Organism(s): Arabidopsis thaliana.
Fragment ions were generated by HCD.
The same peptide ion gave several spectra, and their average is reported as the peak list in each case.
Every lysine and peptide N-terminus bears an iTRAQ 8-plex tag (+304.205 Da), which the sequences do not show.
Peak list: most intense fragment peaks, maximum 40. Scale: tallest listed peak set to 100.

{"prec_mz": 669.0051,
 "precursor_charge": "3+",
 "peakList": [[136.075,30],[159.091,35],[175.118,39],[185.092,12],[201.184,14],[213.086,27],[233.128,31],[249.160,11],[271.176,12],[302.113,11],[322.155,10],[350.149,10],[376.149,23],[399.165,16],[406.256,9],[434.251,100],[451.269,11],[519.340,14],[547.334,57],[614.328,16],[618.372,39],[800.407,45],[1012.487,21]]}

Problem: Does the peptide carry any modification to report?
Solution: No, none.

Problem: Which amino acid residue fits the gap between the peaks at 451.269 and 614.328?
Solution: The spacing comes out at 163.059. That corresponds to tyrosine (Y), residue mass 163.063.

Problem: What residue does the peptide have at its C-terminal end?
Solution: Arginine, symbol R.

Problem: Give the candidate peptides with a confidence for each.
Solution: {"ELAPYDPDWYYIR": 0.99}

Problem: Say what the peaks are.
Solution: y1 +R 175.118, y3 +YI 451.269, y4 +Y 614.328, y5 +W 800.407, y7 +PD 1012.487, b1 +E 434.251, b2 +L 547.334, b3 +A 618.372, y2-NH3 271.176, a1 406.256, a2 519.340, int DP-CO 185.092, int DP 213.086, int DW 302.113, int WY-CO 322.155, int WY 350.149, int PYD 376.149, int PDW 399.165, immonium Y 136.075, immonium W 159.091

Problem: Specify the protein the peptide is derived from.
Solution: Small ribosomal subunit protein eS19z (RPS19A, Q9SGA6), residues 45 to 57; the same sequence is also encoded elsewhere (other genes: 2).

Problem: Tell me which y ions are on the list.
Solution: y1, y3, y4, y5 and y7.